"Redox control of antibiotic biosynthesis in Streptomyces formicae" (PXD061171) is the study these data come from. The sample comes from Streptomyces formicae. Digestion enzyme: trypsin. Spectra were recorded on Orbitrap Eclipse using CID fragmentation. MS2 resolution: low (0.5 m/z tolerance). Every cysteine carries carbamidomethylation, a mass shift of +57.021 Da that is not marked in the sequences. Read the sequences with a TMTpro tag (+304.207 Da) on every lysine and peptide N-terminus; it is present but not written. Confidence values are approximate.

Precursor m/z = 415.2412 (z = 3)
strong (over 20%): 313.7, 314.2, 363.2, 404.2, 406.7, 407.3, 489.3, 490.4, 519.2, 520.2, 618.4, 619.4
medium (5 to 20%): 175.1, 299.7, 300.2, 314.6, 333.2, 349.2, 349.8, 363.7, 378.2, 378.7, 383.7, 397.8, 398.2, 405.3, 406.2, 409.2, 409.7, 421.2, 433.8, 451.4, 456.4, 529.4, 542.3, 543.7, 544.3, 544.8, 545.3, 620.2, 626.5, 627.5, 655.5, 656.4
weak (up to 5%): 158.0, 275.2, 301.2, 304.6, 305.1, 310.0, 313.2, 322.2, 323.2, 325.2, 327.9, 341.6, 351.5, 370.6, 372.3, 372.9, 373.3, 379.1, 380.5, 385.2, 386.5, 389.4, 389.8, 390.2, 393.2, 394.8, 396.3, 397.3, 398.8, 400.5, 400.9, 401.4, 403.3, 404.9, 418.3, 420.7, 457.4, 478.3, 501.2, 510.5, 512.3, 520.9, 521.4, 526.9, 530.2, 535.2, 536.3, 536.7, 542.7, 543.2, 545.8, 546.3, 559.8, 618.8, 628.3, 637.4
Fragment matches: y1 (175.1), b3++ (313.7), y3 (333.2), b4++ (363.2), y7++ (378.2), y4 (404.2), b1 (418.3), b6++ (456.4), b2 (489.3), b2 isotope (490.4), y5 (519.2), y5 isotope (520.2), y6 (618.4), b3 (626.5)
Putative IDs:
1) LAHVDASAR	98%
Modifications: only the fixed ones
Monoisotopic mass: 1242.7005 Da
Stretches of unproven order: S7-A8